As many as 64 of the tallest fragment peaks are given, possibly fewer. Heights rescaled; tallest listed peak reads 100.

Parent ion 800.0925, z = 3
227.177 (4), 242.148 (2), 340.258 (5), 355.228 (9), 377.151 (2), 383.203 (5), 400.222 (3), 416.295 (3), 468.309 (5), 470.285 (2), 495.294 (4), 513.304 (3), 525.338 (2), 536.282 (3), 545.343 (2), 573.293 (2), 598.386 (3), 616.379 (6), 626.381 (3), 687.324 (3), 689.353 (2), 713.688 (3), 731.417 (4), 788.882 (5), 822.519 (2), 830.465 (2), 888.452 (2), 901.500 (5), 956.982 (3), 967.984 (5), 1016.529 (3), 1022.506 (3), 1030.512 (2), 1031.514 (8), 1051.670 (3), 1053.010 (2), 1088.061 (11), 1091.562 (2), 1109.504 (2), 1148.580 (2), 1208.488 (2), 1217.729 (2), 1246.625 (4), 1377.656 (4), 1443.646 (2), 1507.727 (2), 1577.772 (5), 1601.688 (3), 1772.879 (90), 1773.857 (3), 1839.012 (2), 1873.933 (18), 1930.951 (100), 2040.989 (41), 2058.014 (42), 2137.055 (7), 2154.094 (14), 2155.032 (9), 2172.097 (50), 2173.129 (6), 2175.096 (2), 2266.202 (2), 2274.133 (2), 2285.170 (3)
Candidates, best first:
1) ILLQGTPVAQMTEDAVDAERLK [fairly confident]
Modifications: none
Theoretical neutral mass: 2397.2574 Da
Matched intensity: 71%
Backbone bonds with an ion: 17 of 21
Protein's organism: Homo sapiens
Precursor neutral mass: 2397.256 Da
Explained peaks: 227.177 = b_2; 242.148 = int(LQ); 340.258 = b_3; 416.295 = y_3; 468.309 = b_4; 525.338 = b_5; 545.343 = y_4; 573.293 = y_10++; 598.386 = a_6; 616.379 = y_5; 626.381 = b_6; 731.417 = y_6; 788.882 = y_14++; 822.519 = b_8; 830.465 = y_7; 901.500 = y_8; 956.982 = y_18-H2O++; 1016.529 = y_9; 1246.625 = y_11; 1377.656 = y_12; 1772.879 = y_16; 1873.933 = y_17; 1930.951 = y_18; 2040.989 = y_19-H2O; 2154.094 = y_20-H2O; 2155.032 = y_20-NH3; 2172.097 = y_20; 2285.170 = y_21

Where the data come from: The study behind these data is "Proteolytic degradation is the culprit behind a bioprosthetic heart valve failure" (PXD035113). Sample origin: Homo sapiens. The study asks which factors drive structural valve deterioration of bioprosthetic heart valves fixed with ethylene glycol diglycidyl ether (EGDE) instead of glutaraldehyde. Proteomes of EGDE-treated bioprosthetic valves explanted because of structural valve deterioration were compared with native aortic valves excised for calcific aortic valve disease. Digestion protease: trypsin. Mass spectrometer used: maXis.